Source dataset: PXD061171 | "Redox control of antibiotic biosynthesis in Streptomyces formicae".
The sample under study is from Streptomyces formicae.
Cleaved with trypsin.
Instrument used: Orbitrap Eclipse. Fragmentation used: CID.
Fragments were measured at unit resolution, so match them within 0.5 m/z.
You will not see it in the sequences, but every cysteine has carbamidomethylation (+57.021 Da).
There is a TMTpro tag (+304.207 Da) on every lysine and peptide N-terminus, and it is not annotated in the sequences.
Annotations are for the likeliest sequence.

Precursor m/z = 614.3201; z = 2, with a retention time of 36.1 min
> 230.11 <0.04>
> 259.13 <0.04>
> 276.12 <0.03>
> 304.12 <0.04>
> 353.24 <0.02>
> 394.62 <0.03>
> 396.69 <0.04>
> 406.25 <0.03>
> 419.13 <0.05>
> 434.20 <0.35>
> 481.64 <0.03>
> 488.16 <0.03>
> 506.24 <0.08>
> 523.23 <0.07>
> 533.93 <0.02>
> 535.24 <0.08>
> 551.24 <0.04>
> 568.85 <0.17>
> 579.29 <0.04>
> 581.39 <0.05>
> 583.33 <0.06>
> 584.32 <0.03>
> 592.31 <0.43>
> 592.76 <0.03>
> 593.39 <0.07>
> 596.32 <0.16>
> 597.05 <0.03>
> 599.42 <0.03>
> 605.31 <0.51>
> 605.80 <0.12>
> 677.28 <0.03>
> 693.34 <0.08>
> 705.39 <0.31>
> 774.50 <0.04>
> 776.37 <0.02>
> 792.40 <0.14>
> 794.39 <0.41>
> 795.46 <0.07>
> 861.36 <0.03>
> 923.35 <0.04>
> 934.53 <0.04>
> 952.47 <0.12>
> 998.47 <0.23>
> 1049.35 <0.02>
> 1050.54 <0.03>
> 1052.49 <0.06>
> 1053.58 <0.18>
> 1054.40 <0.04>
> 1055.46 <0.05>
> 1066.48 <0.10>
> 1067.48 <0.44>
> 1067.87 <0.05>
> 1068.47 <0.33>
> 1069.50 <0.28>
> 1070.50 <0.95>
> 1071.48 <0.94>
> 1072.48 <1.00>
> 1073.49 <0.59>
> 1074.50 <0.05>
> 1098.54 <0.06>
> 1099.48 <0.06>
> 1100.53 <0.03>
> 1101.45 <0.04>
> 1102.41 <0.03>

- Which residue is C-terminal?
  Arginine, i.e. R.

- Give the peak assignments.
  y2 (276.12) | y4 (523.23) | y6 (693.34) | y7 (794.39) | b1 (434.20) | b2 (535.24) | b3 (592.31) | b4 (705.39) | b5 (792.40) | b6 (952.47) | b7 (1053.58) | y2-NH3 (259.13) | y3-NH3 (419.13) | y4-NH3 (506.24) | y7-H2O (776.37) | b5-H2O (774.50) | b6-H2O (934.53) | a1 (406.25) | p-H2O++ (605.31) | y7 iso1 (795.46) | b7 iso1 (1054.40)

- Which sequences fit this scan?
  ETGISCTR
Confidence: 0.99
Competing matches: n/a